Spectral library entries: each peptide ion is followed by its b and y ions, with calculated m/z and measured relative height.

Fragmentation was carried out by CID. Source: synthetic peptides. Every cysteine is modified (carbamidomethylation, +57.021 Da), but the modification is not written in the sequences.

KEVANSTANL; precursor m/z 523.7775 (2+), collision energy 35
246.145 [29] [y2]
258.145 [3] [b2]
317.182 [8] [y3]
357.213 [29] [b3]
401.209 [5] [b8^2]
418.230 [13] [y4]
428.250 [26] [b4]
458.230 [100] [b9^2]
505.262 [42] [y5]
542.293 [22] [b5]
619.305 [13] [y6]
629.325 [14] [b6]
690.342 [20] [y7]
730.373 [21] [b7]
789.410 [6] [y8]
801.410 [67] [b8]
915.453 [28] [b9]

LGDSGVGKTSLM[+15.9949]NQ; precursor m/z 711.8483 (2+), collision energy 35
261.119 [6] [y2]
286.140 [2] [b3]
357.693 [2] [b8^2]
373.172 [4] [b4]
408.155 [7] [y3]
419.210 [2] [y7^2]
430.193 [3] [b5]
447.721 [2] [y8^2]
497.255 [3] [y9^2]
508.275 [4] [b11^2]
521.239 [7] [y4]
525.766 [1] [y10^2]
529.262 [18] [b6]
569.282 [14] [y11^2]
581.792 [14] [b12^2]
586.283 [7] [b7]
608.271 [8] [y5]
626.796 [5] [y12^2]
638.814 [100] [b13^2]
655.306 [6] [y13^2]
815.426 [6] [b9]
837.413 [7] [y7]
894.435 [44] [y8]
902.458 [5] [b10]
993.503 [14] [y9]
1015.542 [15] [b11]
1050.525 [10] [y10]
1137.557 [2] [y11]
1162.577 [19] [b12]
1252.584 [1] [y12]
1276.620 [18] [b13]

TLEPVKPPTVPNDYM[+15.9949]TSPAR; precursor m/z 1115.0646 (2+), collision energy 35
540.303 [7] [b5]
584.259 [1] [y10^2]
668.398 [3] [b6]
765.451 [2] [b7]
781.369 [16] [y14^2]
841.387 [17] [y7]
845.417 [8] [y15^2]
943.477 [15] [y17^2]
943.964 [11] [b17^2]
963.551 [2] [b9]
1007.999 [3] [y18^2]
1062.619 [7] [b10]
1064.541 [1] [y19^2]
1070.457 [5] [y9]
1167.510 [17] [y10]
1266.578 [2] [y11]
1367.626 [4] [y12]
1388.742 [14] [b13]
1464.679 [6] [y13]
1561.732 [100] [y14]
1689.827 [1] [y15]

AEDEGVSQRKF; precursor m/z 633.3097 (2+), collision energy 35
201.087 [7] [b2]
294.181 [5] [y2]
316.114 [17] [b3]
333.190 [3] [y5^2]
382.724 [4] [y6^2]
411.235 [15] [y7^2]
445.157 [7] [b4]
450.282 [17] [y3]
475.756 [76] [y8^2]
486.723 [1] [b9^2]
502.178 [6] [b5]
533.270 [94] [y9^2]
550.770 [12] [b10^2]
578.341 [15] [y4]
597.791 [12] [y10^2]
601.246 [11] [b6]
665.373 [100] [y5]
688.278 [2] [b7]
764.441 [16] [y6]
816.337 [1] [b8]
821.463 [57] [y7]
950.505 [10] [y8]
972.438 [11] [b9]
1065.532 [14] [y9]
1100.533 [2] [b10]

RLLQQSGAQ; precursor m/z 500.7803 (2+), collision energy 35
147.076 [19] [y1]
218.114 [12] [y2]
270.192 [9] [b2]
275.135 [10] [y3]
362.167 [25] [y4]
383.277 [42] [b3]
392.227 [26] [b7^2]
427.746 [37] [b8^2]
490.226 [31] [y5]
511.335 [34] [b4]
618.284 [24] [y6]
639.394 [39] [b5]
726.426 [33] [b6]
731.368 [7] [y7]
783.447 [32] [b7]
854.484 [100] [b8]

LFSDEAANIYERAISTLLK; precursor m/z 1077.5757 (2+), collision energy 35
373.281 [19] [y3]
463.219 [7] [b4]
474.329 [21] [y4]
515.816 [5] [y9^2]
561.361 [53] [y5]
592.261 [9] [b5]
597.348 [7] [y10^2]
653.890 [12] [y11^2]
663.298 [5] [b6]
674.445 [14] [y6]
705.338 [44] [b12^2]
710.912 [7] [y12^2]
734.336 [12] [b7]
740.857 [51] [b13^2]
745.482 [12] [y7]
746.430 [21] [y13^2]
781.949 [44] [y14^2]
797.399 [65] [b14^2]
840.915 [19] [b15^2]
846.470 [100] [y15^2]
848.378 [21] [b8]
891.439 [26] [b16^2]
901.583 [49] [y8]
903.983 [33] [y16^2]
947.499 [63] [y17^2]
961.463 [26] [b9]
1004.523 [26] [b18^2]
1021.034 [16] [y18^2]
1030.625 [26] [y9]
1124.526 [12] [b10]
1193.689 [65] [y10]
1253.568 [16] [b11]
1306.773 [26] [y11]
1409.670 [23] [b12]
1420.816 [30] [y12]
1480.707 [26] [b13]
1491.853 [19] [y13]
1562.890 [12] [y14]
1593.791 [81] [b14]
1680.823 [16] [b15]
1691.933 [2] [y15]
1781.870 [14] [b16]
1893.992 [5] [y17]
1894.954 [26] [b17]

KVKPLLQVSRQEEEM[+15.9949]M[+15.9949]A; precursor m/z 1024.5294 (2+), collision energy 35
356.266 [4] [b3]
679.487 [7] [b6]
768.449 [7] [b13^2]
807.545 [4] [b7]
832.970 [14] [b14^2]
846.900 [4] [y14^2]
906.614 [29] [b8]
910.948 [21] [y15^2]
960.482 [75] [y16^2]
980.006 [39] [b16^2]
993.646 [100] [b9]
1142.445 [4] [y9]
1149.747 [7] [b10]
1241.514 [4] [y10]
1369.572 [4] [y11]
1406.848 [7] [b12]
1535.890 [7] [b13]
1664.933 [7] [b14]
1692.793 [14] [y14]

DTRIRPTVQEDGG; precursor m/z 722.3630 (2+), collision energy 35
598.823 [32] [b10^2]
614.326 [1] [y11^2]
642.368 [4] [b5]
656.336 [45] [b11^2]
664.849 [100] [y12^2]
684.847 [2] [b12^2]
705.305 [2] [y7]
802.358 [3] [y8]
1071.543 [1] [y10]

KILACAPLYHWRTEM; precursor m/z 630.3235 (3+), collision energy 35
242.186 [2] [b2]
355.270 [2] [b3]
426.307 [2] [b4]
430.198 [9] [y6^2]
511.729 [5] [y7^2]
536.250 [6] [y4]
568.271 [2] [y8^2]
584.321 [6] [b10^2]
586.338 [8] [b5]
616.798 [9] [y9^2]
652.316 [5] [y10^2]
657.375 [4] [b6]
677.360 [2] [b11^2]
722.329 [16] [y5]
732.332 [17] [y11^2]
755.411 [2] [b12^2]
767.850 [33] [y12^2]
824.392 [100] [y13^2]
859.388 [12] [y6]
867.512 [6] [b8]
870.456 [4] [b14^2]
880.934 [61] [y14^2]
1022.451 [4] [y7]
1030.575 [5] [b9]
1232.588 [7] [y9]
1303.625 [1] [y10]

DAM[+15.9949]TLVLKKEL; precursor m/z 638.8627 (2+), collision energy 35
187.071 [2] [b2]
261.145 [5] [y2]
315.713 [2] [y5^2]
334.107 [7] [b3]
365.247 [1] [y6^2]
389.239 [37] [y3]
421.789 [1] [y7^2]
435.154 [12] [b4]
444.747 [1] [b8^2]
472.313 [4] [y8^2]
508.794 [2] [b9^2]
517.334 [40] [y4]
545.831 [38] [y9^2]
548.238 [22] [b5]
573.315 [76] [b10^2]
581.349 [100] [y10^2]
630.419 [77] [y5]
647.307 [15] [b6]
729.487 [51] [y6]
760.391 [20] [b7]
842.571 [20] [y7]
888.486 [3] [b8]
943.619 [23] [y8]
1016.581 [36] [b9]
1090.654 [1] [y9]

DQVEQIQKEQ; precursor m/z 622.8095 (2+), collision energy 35
244.093 [27] [b2]
276.119 [12] [y2]
343.161 [19] [b3]
387.211 [4] [y6^2]
404.214 [78] [y3]
472.204 [18] [b4]
485.254 [5] [b8^2]
501.267 [5] [y8^2]
532.273 [66] [y4]
549.775 [41] [b9^2]
565.296 [6] [y9^2]
600.262 [23] [b5]
645.357 [29] [y5]
713.346 [76] [b6]
773.415 [27] [y6]
841.405 [60] [b7]
902.458 [42] [y7]
969.500 [35] [b8]
1001.526 [24] [y8]
1098.543 [100] [b9]

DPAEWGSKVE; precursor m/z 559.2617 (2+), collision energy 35
213.087 [6] [b2]
247.129 [19] [y2]
284.124 [19] [b3]
353.182 [2] [y6^2]
375.224 [10] [y3]
413.167 [62] [b4]
436.201 [31] [b8^2]
453.222 [5] [y8^2]
462.256 [12] [y4]
485.735 [33] [b9^2]
501.748 [20] [y9^2]
519.277 [61] [y5]
599.246 [42] [b5]
656.267 [11] [b6]
705.357 [100] [y6]
743.299 [20] [b7]
834.399 [23] [y7]
871.394 [70] [b8]
905.436 [8] [y8]
970.463 [63] [b9]

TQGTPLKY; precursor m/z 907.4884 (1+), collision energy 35
310.176 [14] [y2]
388.183 [5] [b4]
423.260 [3] [y3]
520.313 [100] [y4]
598.320 [17] [b6]
621.361 [9] [y5]
678.382 [31] [y6]
726.414 [65] [b7]
806.441 [1] [y7]